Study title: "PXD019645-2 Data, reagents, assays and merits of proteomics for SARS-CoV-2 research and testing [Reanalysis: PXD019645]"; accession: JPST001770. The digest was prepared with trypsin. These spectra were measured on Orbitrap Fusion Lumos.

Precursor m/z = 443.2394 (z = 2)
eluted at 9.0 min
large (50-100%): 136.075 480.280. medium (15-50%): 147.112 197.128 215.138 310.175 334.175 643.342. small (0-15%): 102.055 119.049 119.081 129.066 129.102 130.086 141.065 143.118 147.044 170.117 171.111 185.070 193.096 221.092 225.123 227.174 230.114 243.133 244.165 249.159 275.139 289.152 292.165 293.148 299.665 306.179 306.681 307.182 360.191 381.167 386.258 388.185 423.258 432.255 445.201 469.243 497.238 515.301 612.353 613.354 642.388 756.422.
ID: ELYGLYK
Confidence in the match: almost certain
Molecular formula: C43H64N8O12
Matched intensity: 80%
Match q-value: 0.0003
Observed mass: 884.464 Da
Residues whose order the peaks leave open: none
Peak assignments: 147.112 y1, 310.175 y2, 423.258 y3, 480.280 y4, 643.342 y5, 756.422 y6, 243.133 b2, 129.102 y1-H2O, 130.086 y1-NH3, 292.165 y2-H2O, 293.148 y2-NH3, 225.123 b2-H2O, 388.185 b3-H2O, 102.055 a1, 215.138 a2, 143.118 internal GL-CO, 171.111 internal GL, 193.096 internal YG-CO, 221.092 internal YG, 334.175 internal LYG, 497.238 internal YGLY, 136.075 imm(Y)